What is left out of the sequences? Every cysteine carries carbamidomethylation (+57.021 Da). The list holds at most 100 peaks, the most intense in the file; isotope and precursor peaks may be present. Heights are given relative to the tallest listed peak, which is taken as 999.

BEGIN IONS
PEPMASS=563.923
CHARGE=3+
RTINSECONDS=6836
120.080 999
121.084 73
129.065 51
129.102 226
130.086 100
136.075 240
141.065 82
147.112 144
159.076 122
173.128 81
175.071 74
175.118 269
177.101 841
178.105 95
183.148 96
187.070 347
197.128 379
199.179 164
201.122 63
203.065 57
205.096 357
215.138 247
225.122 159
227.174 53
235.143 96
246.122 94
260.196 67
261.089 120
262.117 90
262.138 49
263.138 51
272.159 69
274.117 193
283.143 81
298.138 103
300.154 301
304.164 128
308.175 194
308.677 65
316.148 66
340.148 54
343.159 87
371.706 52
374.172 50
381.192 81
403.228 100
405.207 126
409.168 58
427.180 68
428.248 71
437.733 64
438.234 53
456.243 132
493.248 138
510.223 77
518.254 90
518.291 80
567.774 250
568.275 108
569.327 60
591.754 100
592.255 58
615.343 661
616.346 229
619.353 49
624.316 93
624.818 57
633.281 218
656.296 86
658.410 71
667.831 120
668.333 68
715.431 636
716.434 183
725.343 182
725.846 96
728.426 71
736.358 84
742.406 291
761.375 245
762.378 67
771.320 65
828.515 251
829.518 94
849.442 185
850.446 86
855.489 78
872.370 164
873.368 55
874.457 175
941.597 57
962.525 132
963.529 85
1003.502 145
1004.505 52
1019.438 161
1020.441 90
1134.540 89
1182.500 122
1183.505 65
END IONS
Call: GFGFVYFTDHDAADK
Assignment confidence: 99%
Elemental formula: C79H104N18O24
Calculated mass: 1688.7471 Da
Cleavages seen: 9 of 14
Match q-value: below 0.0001
Source protein: Heteroous nuclear ribonucleoprotein A0 (HNRNPA0, A0A671YDI5)
Protein's organism: Sparus aurata
Observed mass: 1688.747 Da
Fragment assignments: [(120.080, "Imm-F"), (121.084, "Imm-F isotope"), (129.102, "y1-H2O"), (130.086, "y1-NH3"), (136.075, "Imm-Y"), (147.112, "y1"), (177.101, "a2"), (178.105, "a2 isotope"), (205.096, "b2"), (262.117, "b3"), (262.138, "y2"), (304.164, "internal GFV"), (316.148, "y3-NH3"), (510.223, "y9++"), (591.754, "y10++"), (592.255, "y10++ isotope"), (656.296, "y6"), (771.320, "y7"), (872.370, "y8"), (873.368, "y8 isotope"), (1019.438, "y9"), (1020.441, "y9 isotope"), (1182.500, "y10"), (1183.505, "y10 isotope")]
Likely interfering peptide: TEPHTGLLLLPITER [z=3] - y1 175.118, y3 405.207, y4 518.291, y5 615.343, y6 728.426, b7 736.358, b8 849.442, b9 962.525

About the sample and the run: Sample from Sparus aurata. Experimental condition: material: skin mucus; treatment: hypoxia. The proteins had been digested by trypsin. Spectra were acquired on Q Exactive.